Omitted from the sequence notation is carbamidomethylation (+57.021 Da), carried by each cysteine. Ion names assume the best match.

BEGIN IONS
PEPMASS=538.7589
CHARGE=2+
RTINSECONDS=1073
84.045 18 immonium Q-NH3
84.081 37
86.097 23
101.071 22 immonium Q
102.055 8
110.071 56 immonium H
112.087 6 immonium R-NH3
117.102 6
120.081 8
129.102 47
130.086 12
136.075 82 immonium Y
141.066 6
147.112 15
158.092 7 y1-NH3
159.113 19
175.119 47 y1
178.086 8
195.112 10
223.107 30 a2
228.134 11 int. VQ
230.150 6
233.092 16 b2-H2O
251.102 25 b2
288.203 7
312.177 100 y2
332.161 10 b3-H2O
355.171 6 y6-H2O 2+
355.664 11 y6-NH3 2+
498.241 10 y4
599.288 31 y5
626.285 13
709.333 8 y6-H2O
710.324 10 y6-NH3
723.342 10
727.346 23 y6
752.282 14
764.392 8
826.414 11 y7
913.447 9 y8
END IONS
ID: YSVQTADHR
Confidence: 0.99
PTMs: none
Chemical formula: C45H69N15O16
Explained intensity: 68%
Bond coverage: 7 of 8
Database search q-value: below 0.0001
From protein: Fascin (FSCN1, Q16658)
Position in protein: 186-194
Precursor neutral mass: 1075.503 Da
Order taken from the database: A6-D7

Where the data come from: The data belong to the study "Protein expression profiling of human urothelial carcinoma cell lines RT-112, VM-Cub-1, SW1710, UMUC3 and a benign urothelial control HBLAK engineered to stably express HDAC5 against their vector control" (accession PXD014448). The sample was prepared from Homo sapiens. The sample: strain: RT-112; material: cultured cells; genotype: HDAC5 overexpression (lentiviral); health: urothelial carcinoma; medium: DMEM GlutaMAX with 10% fetal calf serum. The proteins were cleaved with trypsin. Note that the data were acquired on Q Exactive with HCD fragmentation.